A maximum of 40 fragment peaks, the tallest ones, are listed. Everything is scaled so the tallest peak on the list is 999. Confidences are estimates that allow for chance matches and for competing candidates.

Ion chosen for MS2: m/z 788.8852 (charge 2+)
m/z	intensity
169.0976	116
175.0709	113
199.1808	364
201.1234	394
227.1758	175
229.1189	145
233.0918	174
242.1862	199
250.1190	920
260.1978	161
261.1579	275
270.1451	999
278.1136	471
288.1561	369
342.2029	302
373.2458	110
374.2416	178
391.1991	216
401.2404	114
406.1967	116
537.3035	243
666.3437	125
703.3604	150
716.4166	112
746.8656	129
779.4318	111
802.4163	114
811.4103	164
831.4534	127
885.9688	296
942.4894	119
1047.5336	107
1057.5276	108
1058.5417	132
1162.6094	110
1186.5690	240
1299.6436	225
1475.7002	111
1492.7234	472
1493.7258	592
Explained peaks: 261.1579 [y2] | 374.2416 [y3] | 537.3035 [y4] | 666.3437 [y5] | 779.4318 [y6] | 942.4894 [y7] | 1057.5276 [y8] | 1186.5690 [y9] | 1299.6436 [y10] | 278.1136 [b2] | 391.1991 [b3] | 250.1190 [a2] | 406.1967 [internal-YLE]
Peptide: NYLEDYLEYINK (0.99)
Mods: none
Chemical formula: C73H105N15O24
Error: +6.4 ppm
Intensity explained: 35%
Precursor neutral mass: 1575.756 Da
Stretches of unproven order: N1-Y2, N11-K12
Probably co-isolated: SSLIIDIKPYGENTDLDEVLK/3 at m/z 788.09, with 175.0709 [b2] | 260.1978 [y2] | 288.1561 [b3] | 401.2404 [b4] | 716.4166 [y6] | 831.4534 [y7] | 1492.7234 [y13]

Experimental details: Sample details: organism: Plasmodium falciparum; strain: NF54; extract: streptavidin pull-down of biotinylated proteins; method: nanoLC-MS/MS Orbitrap Exploris 480 DDA positive mode. The protein sample was treated with trypsin for digestion. Fragmentation technique: HCD.